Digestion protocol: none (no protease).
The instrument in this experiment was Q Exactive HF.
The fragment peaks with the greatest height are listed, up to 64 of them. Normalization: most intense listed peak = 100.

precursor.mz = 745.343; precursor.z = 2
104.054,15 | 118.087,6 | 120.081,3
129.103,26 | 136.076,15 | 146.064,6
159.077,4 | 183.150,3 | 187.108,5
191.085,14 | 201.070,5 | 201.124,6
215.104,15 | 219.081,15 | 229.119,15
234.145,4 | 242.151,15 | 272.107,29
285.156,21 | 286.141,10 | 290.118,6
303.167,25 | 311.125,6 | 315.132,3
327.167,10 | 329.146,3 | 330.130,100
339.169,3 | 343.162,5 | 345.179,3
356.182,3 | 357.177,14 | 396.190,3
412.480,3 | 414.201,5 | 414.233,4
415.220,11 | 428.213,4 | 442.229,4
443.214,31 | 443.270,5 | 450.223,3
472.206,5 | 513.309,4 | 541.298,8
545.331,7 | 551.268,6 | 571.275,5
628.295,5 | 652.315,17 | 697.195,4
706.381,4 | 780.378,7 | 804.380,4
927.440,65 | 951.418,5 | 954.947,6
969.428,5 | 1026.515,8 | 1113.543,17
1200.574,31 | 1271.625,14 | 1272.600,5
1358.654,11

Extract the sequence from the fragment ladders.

In neutral form, the 2+ precursor at m/z 745.343 has a mass of 1488.671 Da.

y fragments, read from the C-terminus, starting with one water and one proton (19.018):
y2 234.145: +215.127 = a gap that may be K + S (this step gives no order)
y4 450.223: +216.078 = a gap that may be C + L/I, or D + T, or E + S (this step gives no order)
y5 551.268: +101.045 = T
y6 652.315: +101.047 = T
y7 780.378: +128.063 = Q
y8 927.440: +147.062 = F
y9 1026.515: +99.075 = V
y10 1113.543: +87.028 = S
y11 1200.574: +87.031 = S
y12 1271.625: +71.051 = A
y13 1358.654: +87.029 = S
Taking the last y ion from MH+ leaves 131.02 = M

b ions: N-terminus first, starting mass one proton (1.007):
b2 219.081: +218.074 = a gap that may be A + M(+15.99), or M + S (this step gives no order)
b3 290.118: +71.037 = A

These singly charged ions give only part of the sequence: MSASSVFQTT{216.078}{215.127}.

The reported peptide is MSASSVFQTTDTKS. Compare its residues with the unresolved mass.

DT weighs 216.075, for the gap of 216.078.
KS weighs 215.127, for the gap of 215.127.
The whole peptide comes to 1488.677 Da, against 1488.671 measured.

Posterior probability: 99%
Explained peaks: y2 (234.145) | y4 (450.223) | y5 (551.268) | y6 (652.315) | y7 (780.378) | y8 (927.440) | y9 (1026.515) | y10 (1113.543) | y11 (1200.574) | y12 (1271.625) | y13 (1358.654) | b2 (219.081) | b3 (290.118) | b2-H2O (201.070) | b3-H2O (272.107) | a2 (191.085) | int. DTK-H2O (327.167) | int. DTK (345.179) | M immonium (104.054) | F immonium (120.081)